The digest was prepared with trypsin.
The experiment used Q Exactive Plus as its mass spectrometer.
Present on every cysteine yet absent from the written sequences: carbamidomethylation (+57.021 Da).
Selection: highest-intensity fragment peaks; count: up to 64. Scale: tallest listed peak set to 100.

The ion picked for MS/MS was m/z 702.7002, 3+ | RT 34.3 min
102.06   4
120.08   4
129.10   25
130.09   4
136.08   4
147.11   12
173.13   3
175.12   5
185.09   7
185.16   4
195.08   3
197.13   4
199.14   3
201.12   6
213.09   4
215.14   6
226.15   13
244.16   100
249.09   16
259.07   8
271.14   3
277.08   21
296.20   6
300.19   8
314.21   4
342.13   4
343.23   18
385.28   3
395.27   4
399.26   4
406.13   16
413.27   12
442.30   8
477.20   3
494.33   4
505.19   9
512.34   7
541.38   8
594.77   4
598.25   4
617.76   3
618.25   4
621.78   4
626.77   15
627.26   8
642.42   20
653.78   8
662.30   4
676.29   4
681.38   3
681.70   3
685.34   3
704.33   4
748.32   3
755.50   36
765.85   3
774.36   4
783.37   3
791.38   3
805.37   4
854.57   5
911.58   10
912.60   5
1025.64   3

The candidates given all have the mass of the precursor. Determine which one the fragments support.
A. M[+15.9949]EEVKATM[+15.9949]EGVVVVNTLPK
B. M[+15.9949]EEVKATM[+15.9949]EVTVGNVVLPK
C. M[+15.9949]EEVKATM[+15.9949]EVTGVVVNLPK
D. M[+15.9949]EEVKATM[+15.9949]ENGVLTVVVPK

D; M[+15.9949]EEVKATM[+15.9949]ENGVLTVVVPK.

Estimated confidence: near certain, 99%
Assigned peaks:
147.11 y1
244.16 y2
343.23 y3
442.30 y4
541.38 y5
642.42 y6
755.50 y7
854.57 y8
911.58 y9
1025.64 y10
277.08 b2
406.13 b3
505.19 b4
704.33 b6
805.37 b7
598.25 b10^2
626.77 b11^2
676.29 b12^2
783.37 b14^2
129.10 y1-H2O
130.09 y1-NH3
226.15 y2-H2O
213.09 b2-CH4SO
259.07 b2-H2O
617.76 b11-H2O^2
618.25 b11-NH3^2
774.36 b14-H2O^2
249.09 a2
477.20 a4
173.13 int(TV-CO)
197.13 int(VP)
199.14 int(VV)
201.12 int(TV)
215.14 int(LT)
271.14 int(NGV)
296.20 int(VVP)
395.27 int(VVVP)
102.06 immonium E